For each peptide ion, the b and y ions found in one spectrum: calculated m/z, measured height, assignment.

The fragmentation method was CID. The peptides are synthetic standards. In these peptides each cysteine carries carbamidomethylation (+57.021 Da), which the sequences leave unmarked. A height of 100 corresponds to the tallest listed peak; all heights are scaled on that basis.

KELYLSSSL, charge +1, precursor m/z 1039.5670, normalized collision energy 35
371.229 = 11 = b(3)
393.198 = 2 = y(4)
506.282 = 5 = y(5)
534.292 = 22 = b(4)
647.376 = 77 = b(5)
669.345 = 11 = y(6)
734.408 = 50 = b(6)
782.429 = 9 = y(7)
821.440 = 65 = b(7)
908.472 = 100 = b(8)
911.472 = 5 = y(8)

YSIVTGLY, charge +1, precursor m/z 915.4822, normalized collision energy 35
295.165 = 2 = y(2)
352.187 = 1 = y(3)
364.187 = 4 = b(3)
453.234 = 17 = y(4)
463.255 = 5 = b(4)
552.303 = 14 = y(5)
564.303 = 10 = b(5)
621.324 = 21 = b(6)
665.387 = 6 = y(6)
734.408 = 100 = b(7)
752.419 = 4 = y(7)

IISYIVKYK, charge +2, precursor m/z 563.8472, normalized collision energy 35
227.175 = 11 = b(2)
310.176 = 5 = y(2)
314.207 = 3 = b(3)
407.247 = 1 = y(6)++
438.271 = 5 = y(3)
450.763 = 25 = y(7)++
477.271 = 4 = b(4)
507.305 = 15 = y(8)++
537.340 = 14 = y(4)
590.355 = 2 = b(5)
650.424 = 14 = y(5)
689.423 = 2 = b(6)
813.487 = 12 = y(6)
817.518 = 1 = b(7)
900.519 = 100 = y(7)
980.582 = 5 = b(8)
1013.603 = 4 = y(8)

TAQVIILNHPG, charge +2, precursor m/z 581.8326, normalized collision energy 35
173.092 = 9 = y(2)
301.151 = 17 = b(3)
310.151 = 16 = y(3)
382.227 = 7 = y(7)++
400.219 = 34 = b(4)
424.194 = 67 = y(4)
431.761 = 7 = y(8)++
495.790 = 84 = y(9)++
513.303 = 55 = b(5)
531.309 = 5 = y(10)++
537.278 = 82 = y(5)
544.317 = 7 = b(10)++
626.387 = 57 = b(6)
650.362 = 100 = y(6)
739.471 = 48 = b(7)
763.446 = 83 = y(7)
853.514 = 16 = b(8)
862.515 = 44 = y(8)
990.573 = 59 = y(9)

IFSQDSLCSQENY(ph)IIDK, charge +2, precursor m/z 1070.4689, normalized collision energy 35
375.224 = 17 = y(3)
476.250 = 3 = b(4)
488.308 = 24 = y(4)
551.744 = 4 = y(8)++
591.277 = 11 = b(5)
595.260 = 2 = y(9)++
675.276 = 4 = y(10)++
678.309 = 8 = b(6)
731.338 = 13 = y(5)
775.334 = 2 = y(12)++
791.393 = 12 = b(7)
832.847 = 4 = y(13)++
845.380 = 24 = y(6)
896.877 = 11 = y(14)++
940.393 = 83 = y(15)++
951.424 = 14 = b(8)
974.423 = 17 = y(7)
1013.927 = 8 = y(16)++
1038.456 = 31 = b(9)
1102.482 = 4 = y(8)
1166.515 = 10 = b(10)
1189.514 = 100 = y(9)
1295.557 = 11 = b(11)
1349.544 = 64 = y(10)
1409.600 = 5 = b(12)
1462.628 = 33 = y(11)
1549.660 = 46 = y(12)
1652.630 = 17 = b(13)
1664.687 = 21 = y(13)
1765.714 = 19 = b(14)
1878.798 = 18 = b(15)
1879.778 = 9 = y(15)
1993.825 = 11 = b(16)